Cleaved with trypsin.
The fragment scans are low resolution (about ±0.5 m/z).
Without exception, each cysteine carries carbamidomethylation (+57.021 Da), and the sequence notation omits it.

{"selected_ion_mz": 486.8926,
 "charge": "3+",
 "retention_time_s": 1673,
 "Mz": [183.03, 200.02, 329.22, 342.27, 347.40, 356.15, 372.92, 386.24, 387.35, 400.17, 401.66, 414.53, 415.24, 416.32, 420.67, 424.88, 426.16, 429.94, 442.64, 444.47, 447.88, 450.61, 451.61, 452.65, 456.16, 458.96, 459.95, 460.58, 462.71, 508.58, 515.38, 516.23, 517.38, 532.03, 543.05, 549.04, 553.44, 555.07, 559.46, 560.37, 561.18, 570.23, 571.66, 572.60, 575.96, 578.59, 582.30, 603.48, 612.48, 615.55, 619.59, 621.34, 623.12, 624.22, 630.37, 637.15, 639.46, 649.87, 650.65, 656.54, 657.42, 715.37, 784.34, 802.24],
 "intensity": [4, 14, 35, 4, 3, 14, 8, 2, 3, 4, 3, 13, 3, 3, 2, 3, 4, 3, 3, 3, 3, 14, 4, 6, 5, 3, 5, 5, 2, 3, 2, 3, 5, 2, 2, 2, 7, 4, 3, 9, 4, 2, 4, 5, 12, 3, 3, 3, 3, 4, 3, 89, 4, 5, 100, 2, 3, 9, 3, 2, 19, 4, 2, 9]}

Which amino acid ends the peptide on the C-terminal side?
Arginine, i.e. R.

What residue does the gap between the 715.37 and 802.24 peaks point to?
Observed 86.87, residue mass 87.03, matched to serine (S).

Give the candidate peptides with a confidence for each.
* AQPEECSPSGLQR [0.99]

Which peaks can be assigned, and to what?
[(200.02, "b2+"), (329.22, "y6++"), (372.92, "y7++"), (416.32, "y3+"), (426.16, "b4+"), (450.61, "b8++"), (560.37, "y5+"), (561.18, "y5+ isotope"), (621.34, "y11-H2O++"), (630.37, "y11++"), (657.42, "y6+"), (715.37, "b6+"), (802.24, "b7+")]

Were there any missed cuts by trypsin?
No missed cleavages.

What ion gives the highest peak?
m/z 630.37: y11++, the last 11 residues (PEECSPSGLQR), charge 2+.

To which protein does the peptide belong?
Voltage-gated inwardly rectifying potassium channel KCNH7 (Kcnh7, Q9ER47, Mus musculus), residues 1001 to 1013; the same sequence is also encoded elsewhere (other genes: 1).

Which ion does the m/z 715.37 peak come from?
You are looking at b6+ at m/z 715.37, which corresponds to the first 6 residues (AQPEEC), charge 1+.